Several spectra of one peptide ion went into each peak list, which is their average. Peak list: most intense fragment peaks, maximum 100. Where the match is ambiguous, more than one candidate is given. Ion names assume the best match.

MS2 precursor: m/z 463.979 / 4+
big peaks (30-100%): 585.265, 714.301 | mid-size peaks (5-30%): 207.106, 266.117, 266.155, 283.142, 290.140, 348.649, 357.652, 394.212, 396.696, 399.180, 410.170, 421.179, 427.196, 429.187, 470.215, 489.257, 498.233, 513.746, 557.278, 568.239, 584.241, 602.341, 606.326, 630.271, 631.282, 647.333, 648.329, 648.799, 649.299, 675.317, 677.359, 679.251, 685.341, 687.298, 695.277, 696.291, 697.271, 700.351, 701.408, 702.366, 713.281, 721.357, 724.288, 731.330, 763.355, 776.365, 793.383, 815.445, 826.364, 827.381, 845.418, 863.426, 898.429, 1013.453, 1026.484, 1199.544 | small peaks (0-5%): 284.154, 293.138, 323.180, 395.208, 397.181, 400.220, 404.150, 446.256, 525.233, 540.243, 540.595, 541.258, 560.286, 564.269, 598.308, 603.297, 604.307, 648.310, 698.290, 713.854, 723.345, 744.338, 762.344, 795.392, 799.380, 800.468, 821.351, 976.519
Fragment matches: 290.140 = y2 +DR | 427.196 = y3 +H | 498.233 = y4 +A | 585.265 = y5 +S | 293.138 = y5++ | 714.301 = y6 +E | 357.652 = y6++ | 827.381 = y7 +I | 898.429 = y8 +A | 1013.453 = y9 +D | 1199.544 = y11 +SV | 648.799 = y12++ +P | 845.418 = y16++ | 429.187 = b4 | 557.278 = b5 +K | 1026.484 = b10 | 513.746 = b10++ | 713.854 = b14++ | 410.170 = y3-NH3 | 568.239 = y5-NH3 | 696.291 = y6-H2O | 697.271 = y6-NH3 | 348.649 = y6-H2O++ | 540.243 = b5-NH3 | 723.345 = b7-H2O | 207.106 = a2 | 266.117 = int. AGH | 266.155 = int. HK | 284.154 = int. PSV | 323.180 = int. GHK | 394.212 = int. AGHK | 399.180 = int. PSVD | 470.215 = int. PSVDA | 649.299 = y12++ isotope
Plausible peptides:
#1 YAGHKPSVDAIESAHDR | 0.99
Molecular formula: C79H121N25O27; Cleavages seen: 12 of 16; Order not shown by the fragments: A2-H4, S7-V8, D16-R17

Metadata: The origin of the sample is Zea mays. Method used for fragmentation: CID.